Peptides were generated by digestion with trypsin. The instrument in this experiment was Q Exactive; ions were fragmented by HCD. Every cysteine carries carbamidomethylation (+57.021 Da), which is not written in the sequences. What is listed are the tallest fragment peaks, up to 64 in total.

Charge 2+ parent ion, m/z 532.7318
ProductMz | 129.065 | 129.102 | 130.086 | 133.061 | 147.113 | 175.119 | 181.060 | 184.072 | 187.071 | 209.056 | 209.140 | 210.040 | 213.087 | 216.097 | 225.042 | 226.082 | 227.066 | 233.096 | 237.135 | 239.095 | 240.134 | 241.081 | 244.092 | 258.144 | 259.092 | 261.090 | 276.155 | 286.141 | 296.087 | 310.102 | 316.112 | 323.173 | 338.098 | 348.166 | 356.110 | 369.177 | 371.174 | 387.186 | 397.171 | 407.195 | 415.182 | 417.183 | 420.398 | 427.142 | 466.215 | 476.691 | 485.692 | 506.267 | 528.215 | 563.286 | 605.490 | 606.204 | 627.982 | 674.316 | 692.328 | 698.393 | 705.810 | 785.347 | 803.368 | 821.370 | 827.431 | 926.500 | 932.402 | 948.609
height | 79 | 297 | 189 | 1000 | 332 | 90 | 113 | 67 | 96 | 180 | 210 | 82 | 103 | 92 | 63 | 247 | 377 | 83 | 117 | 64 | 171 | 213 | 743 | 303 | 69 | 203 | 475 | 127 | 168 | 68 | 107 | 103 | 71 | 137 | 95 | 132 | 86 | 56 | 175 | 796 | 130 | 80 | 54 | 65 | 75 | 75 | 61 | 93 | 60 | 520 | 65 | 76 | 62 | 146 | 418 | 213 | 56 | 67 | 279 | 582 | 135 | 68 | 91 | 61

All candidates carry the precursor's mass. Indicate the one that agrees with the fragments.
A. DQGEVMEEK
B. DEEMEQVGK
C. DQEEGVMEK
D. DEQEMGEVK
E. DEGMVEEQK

Candidate C.

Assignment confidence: high, 99%
Matched peaks: 147.113: y1, 276.155: y2, 407.195: y3, 506.267: y4, 563.286: y5, 692.328: y6, 821.370: y7, 244.092: b2, 129.102: y1-H2O, 130.086: y1-NH3, 258.144: y2-H2O, 674.316: y6-H2O, 932.402: y8-NH3, 466.215: y8-H2O 2+, 226.082: b2-H2O, 227.066: b2-NH3, 356.110: b3-NH3, 216.097: a2, 187.071: EG internal, 233.096: ME-CO internal, 241.081: EE-H2O internal, 259.092: EE internal, 261.090: ME internal, 286.141: EGV internal, 316.112: EEG internal, 415.182: EEGV internal, 417.183: EGVM internal